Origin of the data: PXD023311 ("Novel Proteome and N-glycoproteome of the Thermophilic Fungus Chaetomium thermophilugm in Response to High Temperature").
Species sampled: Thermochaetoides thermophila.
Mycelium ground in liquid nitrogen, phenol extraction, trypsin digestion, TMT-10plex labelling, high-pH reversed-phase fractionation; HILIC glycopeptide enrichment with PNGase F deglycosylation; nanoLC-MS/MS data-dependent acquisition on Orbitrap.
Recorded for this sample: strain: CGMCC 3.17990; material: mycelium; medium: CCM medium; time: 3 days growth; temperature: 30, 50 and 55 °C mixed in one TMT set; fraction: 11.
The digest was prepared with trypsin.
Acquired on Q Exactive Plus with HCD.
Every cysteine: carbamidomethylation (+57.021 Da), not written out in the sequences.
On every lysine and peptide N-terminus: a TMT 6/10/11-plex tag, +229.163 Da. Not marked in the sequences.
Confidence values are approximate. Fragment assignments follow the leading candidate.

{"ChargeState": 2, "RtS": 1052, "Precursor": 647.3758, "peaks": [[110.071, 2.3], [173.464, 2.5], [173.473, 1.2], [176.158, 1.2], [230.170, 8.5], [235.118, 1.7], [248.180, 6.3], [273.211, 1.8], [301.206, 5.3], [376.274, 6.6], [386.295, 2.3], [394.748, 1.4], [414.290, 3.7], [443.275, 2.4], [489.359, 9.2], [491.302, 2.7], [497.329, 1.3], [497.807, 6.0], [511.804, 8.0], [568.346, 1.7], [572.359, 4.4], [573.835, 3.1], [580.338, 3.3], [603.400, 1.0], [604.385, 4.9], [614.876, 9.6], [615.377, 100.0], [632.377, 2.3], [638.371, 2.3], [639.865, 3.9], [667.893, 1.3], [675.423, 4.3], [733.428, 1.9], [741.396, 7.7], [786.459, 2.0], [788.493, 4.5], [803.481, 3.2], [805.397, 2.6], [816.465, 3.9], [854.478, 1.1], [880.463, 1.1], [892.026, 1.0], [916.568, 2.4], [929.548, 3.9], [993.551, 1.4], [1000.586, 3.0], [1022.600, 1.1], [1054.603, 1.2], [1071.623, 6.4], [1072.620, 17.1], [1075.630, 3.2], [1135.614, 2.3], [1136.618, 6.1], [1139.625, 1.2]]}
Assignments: {"376.274": "y1", "489.359": "y2", "604.385": "y3", "733.428": "y4", "880.463": "y5", "993.551": "y6", "301.206": "b1", "414.290": "b2", "805.397": "b5", "816.465": "y5-CH4SO", "929.548": "y6-CH4SO", "497.329": "b3-CH4SO", "741.396": "b5-CH4SO", "854.478": "b6-CH4SO", "273.211": "a1", "386.295": "a2", "615.377": "precursor-CH4SO^2", "638.371": "precursor-H2O^2", "230.170": "tag ion"}
Leading candidate: ALM(ox)EDLK
Est. probability: 0.90
Modifications: oxidation on M3 | Precursor error: -3.5 ppm | Matched intensity: 57% | Cleavages seen: 6 of 6 | Protein: AB hydrolase-1 domain-containing protein (CTHT_0024670, G0S5L4) | Species: Chaetomium thermophilum | Measured neutral mass: 1292.737 Da